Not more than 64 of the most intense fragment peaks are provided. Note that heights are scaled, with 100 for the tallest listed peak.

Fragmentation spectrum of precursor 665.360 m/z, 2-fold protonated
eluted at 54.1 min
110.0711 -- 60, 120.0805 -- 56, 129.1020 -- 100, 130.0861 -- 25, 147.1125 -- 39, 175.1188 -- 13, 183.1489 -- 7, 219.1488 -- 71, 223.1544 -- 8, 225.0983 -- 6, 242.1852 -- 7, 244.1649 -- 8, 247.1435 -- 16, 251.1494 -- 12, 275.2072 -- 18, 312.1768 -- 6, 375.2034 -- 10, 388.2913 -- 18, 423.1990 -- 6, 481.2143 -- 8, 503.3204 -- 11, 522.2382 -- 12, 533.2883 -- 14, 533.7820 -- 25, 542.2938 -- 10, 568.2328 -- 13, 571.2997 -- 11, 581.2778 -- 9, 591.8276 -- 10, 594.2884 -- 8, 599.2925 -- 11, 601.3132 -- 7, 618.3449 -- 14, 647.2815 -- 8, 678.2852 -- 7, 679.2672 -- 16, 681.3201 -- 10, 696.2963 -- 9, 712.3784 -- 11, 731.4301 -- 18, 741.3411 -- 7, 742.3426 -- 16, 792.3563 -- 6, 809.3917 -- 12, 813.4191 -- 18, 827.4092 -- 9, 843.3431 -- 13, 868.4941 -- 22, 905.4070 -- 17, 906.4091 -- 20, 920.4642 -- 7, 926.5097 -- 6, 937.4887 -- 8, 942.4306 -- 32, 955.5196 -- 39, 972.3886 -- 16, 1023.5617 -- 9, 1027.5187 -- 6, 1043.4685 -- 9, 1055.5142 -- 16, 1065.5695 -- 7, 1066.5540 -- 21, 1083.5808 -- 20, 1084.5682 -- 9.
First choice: FVQSHLDDLKK (0.99)
Modifications: none | Calculated mass: 1328.7089 Da | Explained intensity: 73% | Bond coverage: 10 of 10 | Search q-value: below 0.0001 | Source protein: RRP12-like protein (Rrp12, Q6P5B0) | Protein positions: 810-820
Assignments:
110.0711 -- 60 "immonium H", 120.0805 -- 56 "immonium F", 129.1020 -- 100 "y1-H2O", 130.0861 -- 25 "y1-NH3", 147.1125 -- 39 "y1", 175.1188 -- 13 "?", 183.1489 -- 7 "?", 219.1488 -- 71 "a2", 223.1544 -- 8 "int(HL-CO)", 225.0983 -- 6 "int(SH)", 242.1852 -- 7 "int(LK)", 244.1649 -- 8 "?", 247.1435 -- 16 "b2", 251.1494 -- 12 "int(HL)", 275.2072 -- 18 "y2", 312.1768 -- 6 "?", 375.2034 -- 10 "b3", 388.2913 -- 18 "y3", 423.1990 -- 6 "?", 481.2143 -- 8 "?", 503.3204 -- 11 "y4", 522.2382 -- 12 "?", 533.2883 -- 14 "y9-H2O++", 533.7820 -- 25 "y9-NH3++", 542.2938 -- 10 "y9++", 568.2328 -- 13 "?", 571.2997 -- 11 "a5", 581.2778 -- 9 "b5-H2O", 591.8276 -- 10 "y10++", 594.2884 -- 8 "?", 599.2925 -- 11 "b5", 601.3132 -- 7 "y5-NH3", 618.3449 -- 14 "y5", 647.2815 -- 8 "?", 678.2852 -- 7 "?", 679.2672 -- 16 "?", 681.3201 -- 10 "?", 696.2963 -- 9 "?", 712.3784 -- 11 "b6", 731.4301 -- 18 "y6", 741.3411 -- 7 "?", 742.3426 -- 16 "?", 792.3563 -- 6 "?", 809.3917 -- 12 "b7-H2O", 813.4191 -- 18 "?", 827.4092 -- 9 "b7", 843.3431 -- 13 "?", 868.4941 -- 22 "y7", 905.4070 -- 17 "?", 906.4091 -- 20 "?", 920.4642 -- 7 "?", 926.5097 -- 6 "?", 937.4887 -- 8 "?", 942.4306 -- 32 "b8", 955.5196 -- 39 "y8", 972.3886 -- 16 "?", 1023.5617 -- 9 "?", 1027.5187 -- 6 "a9", 1043.4685 -- 9 "?", 1055.5142 -- 16 "b9", 1065.5695 -- 7 "y9-H2O", 1066.5540 -- 21 "y9-NH3", 1083.5808 -- 20 "y9", 1084.5682 -- 9 "?".

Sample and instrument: Organism(s): Mus musculus. Peptides were produced with trypsin as the protease. The peptide ions were fragmented by HCD; the mass spectrometer was Orbitrap Exploris 480.